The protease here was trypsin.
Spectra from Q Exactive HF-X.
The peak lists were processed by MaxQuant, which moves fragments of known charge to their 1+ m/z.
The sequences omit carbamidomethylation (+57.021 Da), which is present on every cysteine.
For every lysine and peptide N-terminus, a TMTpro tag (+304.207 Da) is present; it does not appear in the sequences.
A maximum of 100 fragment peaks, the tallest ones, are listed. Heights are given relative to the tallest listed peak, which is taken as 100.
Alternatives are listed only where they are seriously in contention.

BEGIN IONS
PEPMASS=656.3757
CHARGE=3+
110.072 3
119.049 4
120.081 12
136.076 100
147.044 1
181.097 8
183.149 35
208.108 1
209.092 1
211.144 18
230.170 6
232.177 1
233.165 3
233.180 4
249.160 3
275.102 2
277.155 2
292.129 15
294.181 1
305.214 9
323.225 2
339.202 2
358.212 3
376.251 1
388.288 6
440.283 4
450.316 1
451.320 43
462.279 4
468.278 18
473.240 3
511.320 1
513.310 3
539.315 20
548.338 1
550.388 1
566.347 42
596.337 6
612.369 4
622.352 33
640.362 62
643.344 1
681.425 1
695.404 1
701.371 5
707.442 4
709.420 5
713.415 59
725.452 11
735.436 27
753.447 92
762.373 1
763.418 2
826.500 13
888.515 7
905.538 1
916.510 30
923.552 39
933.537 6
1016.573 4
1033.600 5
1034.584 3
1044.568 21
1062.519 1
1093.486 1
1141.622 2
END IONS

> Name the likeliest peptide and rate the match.
YATLYQPLFDK - 0.99

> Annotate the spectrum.
y1 = 451.32 | y2 = 566.35 | y3 = 713.42 | y4 = 826.50 | y5 = 923.55 | y5++ = 462.28 | b1 = 468.28 | b2 = 539.32 | b3 = 640.36 | b4 = 753.45 | b5 = 916.51 | b6 = 1044.57 | b7 = 1141.62 | y2-H2O = 548.34 | y3-H2O = 695.40 | y5-H2O = 905.54 | y6-H2O = 1033.60 | y6-NH3 = 1034.58 | b3-H2O = 622.35 | b4-H2O = 735.44 | a1 = 440.28 | a2 = 511.32 | a3 = 612.37 | a4 = 725.45 | a5 = 888.52 | a6 = 1016.57 | PL-CO internal = 183.15 | PL internal = 211.14 | LY-CO internal = 249.16 | LY internal = 277.16 | YQ internal = 292.13 | QPL internal = 339.20 | PLF internal = 358.21 | PLFD internal = 473.24 | immonium F = 120.08 | immonium Y = 136.08 | whole tag = 305.21